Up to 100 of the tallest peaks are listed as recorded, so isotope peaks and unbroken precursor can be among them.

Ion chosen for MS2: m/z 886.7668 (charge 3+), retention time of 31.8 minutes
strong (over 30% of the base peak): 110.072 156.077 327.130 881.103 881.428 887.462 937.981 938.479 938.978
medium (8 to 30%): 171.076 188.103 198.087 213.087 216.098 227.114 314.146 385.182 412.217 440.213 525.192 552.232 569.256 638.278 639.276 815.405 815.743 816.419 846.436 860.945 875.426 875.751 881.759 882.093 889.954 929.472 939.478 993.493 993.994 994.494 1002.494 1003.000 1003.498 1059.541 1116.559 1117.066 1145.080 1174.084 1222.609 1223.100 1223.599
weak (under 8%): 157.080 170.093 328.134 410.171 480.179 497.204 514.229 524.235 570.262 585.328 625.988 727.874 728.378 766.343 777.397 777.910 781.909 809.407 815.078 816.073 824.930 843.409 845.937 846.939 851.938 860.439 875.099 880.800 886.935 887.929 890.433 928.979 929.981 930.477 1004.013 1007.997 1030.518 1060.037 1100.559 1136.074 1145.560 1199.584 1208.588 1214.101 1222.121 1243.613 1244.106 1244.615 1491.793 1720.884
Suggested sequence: QSPDNLEPSHVQASRLGSQLEASAH (confidence 99%)
PTMs: none | Molecular formula: C110H176N36O41 | Explained intensity: 60% | Bond coverage: 11 of 24
Fragment matches:
938.479,y18(2+) 13C
156.077,y1
938.978,y18(2+) 13C2
937.981,y18(2+)
110.072,immonium H
327.130,int(PDN)
881.103,precursor-17(3+)
1003.000,y19(2+) 13C
638.278,b6-17
993.994,y19-17(2+)
939.478,y18(2+) 13C3
227.114,y2
198.087,b2-18
1003.498,y19(2+) 13C2
314.146,y3
213.087,int(PD)
525.192,b5-17
569.256,int(PDNLE)
188.103,a2
846.436,y16(2+) 13C
385.182,y4
994.494,y19-17(2+) 13C
216.098,b2
929.472,y18-17(2+)
1002.494,y19(2+)
993.493,y19-18(2+)
440.213,int(PDNL)
639.276,b6-17 13C
777.397,y15(2+)
845.937,y16(2+)
1243.613,b24-17(2+)
846.939,y16(2+) 13C2
157.080,y1 13C
1222.121,y23(2+)
1244.106,b24-17(2+) 13C
328.134,int(PDN) 13C
1007.997,b19-17(2+)
929.981,y18-17(2+) 13C
928.979,y18-18(2+)
766.343,b7-18
728.378,y14(2+) 13C
570.262,int(PDNLE) 13C
514.229,y5
930.477,y18-17(2+) 13C2
727.874,y14(2+)
410.171,b4-18
1244.615,b24-17(2+) 13C2

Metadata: Sample details: run type: standard. MS2 fragmentation method: HCD. The peptides are synthetic standards.